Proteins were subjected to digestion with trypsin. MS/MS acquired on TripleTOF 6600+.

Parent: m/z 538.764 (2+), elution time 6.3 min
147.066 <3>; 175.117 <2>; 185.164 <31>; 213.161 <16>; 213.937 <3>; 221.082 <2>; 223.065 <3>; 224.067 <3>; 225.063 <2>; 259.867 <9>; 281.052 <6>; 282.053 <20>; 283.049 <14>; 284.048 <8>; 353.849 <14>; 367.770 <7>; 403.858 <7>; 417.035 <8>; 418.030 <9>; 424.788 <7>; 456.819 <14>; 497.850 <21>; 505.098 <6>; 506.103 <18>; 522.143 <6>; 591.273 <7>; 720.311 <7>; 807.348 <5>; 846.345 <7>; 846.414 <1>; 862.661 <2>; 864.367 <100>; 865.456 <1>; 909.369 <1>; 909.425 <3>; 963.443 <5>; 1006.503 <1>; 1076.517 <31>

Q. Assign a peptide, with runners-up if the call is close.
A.
- LVGSEEDTAR: 99%

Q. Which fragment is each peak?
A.
864.37  y8+
185.16  a2+
1076.52  prec+
213.16  b2+
591.27  y5+
720.31  y6+
846.35  y8-H2O+
807.35  y7+
963.44  y9+
175.12  y1+

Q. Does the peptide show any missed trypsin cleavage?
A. Zero missed sites.

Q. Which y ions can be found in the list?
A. y1, y5, y6, y7, y8 and y9.